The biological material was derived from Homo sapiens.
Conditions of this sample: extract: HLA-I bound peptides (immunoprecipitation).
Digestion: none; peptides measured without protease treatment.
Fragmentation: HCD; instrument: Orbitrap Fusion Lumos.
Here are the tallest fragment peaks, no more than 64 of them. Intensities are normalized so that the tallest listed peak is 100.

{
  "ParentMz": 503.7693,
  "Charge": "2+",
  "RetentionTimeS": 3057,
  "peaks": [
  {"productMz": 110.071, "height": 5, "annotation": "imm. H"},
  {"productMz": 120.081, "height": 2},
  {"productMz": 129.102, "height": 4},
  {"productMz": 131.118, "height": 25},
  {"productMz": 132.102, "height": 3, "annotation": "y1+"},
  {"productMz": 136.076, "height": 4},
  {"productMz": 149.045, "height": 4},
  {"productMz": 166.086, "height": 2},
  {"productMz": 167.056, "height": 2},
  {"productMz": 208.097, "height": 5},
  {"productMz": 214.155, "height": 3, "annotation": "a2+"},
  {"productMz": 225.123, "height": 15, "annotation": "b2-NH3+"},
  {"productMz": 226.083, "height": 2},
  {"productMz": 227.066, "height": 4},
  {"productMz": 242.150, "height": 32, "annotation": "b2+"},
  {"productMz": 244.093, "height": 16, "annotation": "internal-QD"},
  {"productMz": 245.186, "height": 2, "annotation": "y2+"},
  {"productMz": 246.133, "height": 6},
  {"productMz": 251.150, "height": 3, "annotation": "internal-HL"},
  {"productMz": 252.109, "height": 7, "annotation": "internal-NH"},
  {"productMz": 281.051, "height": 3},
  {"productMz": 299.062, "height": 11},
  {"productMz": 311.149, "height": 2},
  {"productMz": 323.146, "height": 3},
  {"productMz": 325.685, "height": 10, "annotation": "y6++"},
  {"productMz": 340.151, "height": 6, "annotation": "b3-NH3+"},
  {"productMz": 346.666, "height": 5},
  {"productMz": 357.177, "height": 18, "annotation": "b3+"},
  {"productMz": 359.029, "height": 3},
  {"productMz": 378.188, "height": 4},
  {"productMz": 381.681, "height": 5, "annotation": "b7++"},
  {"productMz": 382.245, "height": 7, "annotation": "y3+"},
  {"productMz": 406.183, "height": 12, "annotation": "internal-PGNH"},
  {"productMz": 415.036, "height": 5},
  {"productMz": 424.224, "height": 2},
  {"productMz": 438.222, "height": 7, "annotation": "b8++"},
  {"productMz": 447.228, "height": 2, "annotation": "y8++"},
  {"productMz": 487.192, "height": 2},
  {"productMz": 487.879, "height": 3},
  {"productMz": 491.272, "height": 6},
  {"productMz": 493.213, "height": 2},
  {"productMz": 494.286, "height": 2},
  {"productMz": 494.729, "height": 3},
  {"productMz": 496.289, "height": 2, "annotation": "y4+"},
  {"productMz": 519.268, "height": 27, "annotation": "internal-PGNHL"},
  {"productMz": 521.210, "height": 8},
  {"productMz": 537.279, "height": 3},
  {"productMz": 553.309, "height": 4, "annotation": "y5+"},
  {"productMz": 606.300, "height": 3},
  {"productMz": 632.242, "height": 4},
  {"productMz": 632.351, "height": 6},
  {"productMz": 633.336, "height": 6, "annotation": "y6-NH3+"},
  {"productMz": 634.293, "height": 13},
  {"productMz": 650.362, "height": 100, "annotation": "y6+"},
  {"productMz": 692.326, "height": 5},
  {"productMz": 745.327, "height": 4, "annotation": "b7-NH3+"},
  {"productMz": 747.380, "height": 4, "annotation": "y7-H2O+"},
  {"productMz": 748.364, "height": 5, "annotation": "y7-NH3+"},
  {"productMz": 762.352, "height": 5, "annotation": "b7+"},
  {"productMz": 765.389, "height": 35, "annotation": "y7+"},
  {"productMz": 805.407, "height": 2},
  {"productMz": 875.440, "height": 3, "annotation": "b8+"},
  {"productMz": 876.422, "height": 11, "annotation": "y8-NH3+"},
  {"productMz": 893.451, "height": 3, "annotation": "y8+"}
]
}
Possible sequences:
- LQDPGNHLI - 99%
Chemical formula: C44H71N13O14
Mass error: -0.3 ppm
Matched intensity: 69%
From protein: Ubiquitin conjugation factor E4 A (UBE4A, Q14139)
Protein positions: 144-152
Observed mass: 1005.524 Da